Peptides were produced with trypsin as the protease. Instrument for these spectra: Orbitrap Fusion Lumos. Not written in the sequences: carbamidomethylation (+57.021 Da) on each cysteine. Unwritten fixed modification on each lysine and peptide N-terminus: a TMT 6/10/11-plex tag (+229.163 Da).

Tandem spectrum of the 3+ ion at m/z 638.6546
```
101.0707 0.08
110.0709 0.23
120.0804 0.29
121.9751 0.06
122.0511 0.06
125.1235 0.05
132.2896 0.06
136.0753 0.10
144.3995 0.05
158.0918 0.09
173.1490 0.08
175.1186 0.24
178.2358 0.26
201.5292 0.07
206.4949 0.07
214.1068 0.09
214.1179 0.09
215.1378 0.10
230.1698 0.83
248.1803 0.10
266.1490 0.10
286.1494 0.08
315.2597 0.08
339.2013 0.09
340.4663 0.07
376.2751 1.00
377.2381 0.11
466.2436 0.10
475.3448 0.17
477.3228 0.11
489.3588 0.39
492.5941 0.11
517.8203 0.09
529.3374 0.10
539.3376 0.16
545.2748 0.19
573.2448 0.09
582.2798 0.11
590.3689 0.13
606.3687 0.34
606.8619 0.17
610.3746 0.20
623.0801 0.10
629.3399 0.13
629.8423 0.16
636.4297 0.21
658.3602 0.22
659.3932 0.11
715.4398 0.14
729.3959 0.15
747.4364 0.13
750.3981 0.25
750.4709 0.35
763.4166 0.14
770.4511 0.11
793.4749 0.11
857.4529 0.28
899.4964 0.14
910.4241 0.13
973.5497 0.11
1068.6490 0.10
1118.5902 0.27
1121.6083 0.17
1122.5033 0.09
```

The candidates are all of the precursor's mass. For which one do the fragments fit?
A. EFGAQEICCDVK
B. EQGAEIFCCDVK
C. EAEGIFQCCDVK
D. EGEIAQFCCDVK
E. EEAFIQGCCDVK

Final answer: D, EGEIAQFCCDVK. How many b and y ions does each candidate match? 5 for A, 6 for B, 6 for C, 9 for D and 5 for E.

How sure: 0.99
Fragment annotation:
- 101.0707: imm. Q
- 120.0804: imm. F
- 230.1698: tag ion
- 376.2751: y1
- 475.3448: y2
- 545.2748: b3
- 590.3689: y3
- 658.3602: b4
- 729.3959: b5
- 750.3981: y4
- 857.4529: b6
- 910.4241: y5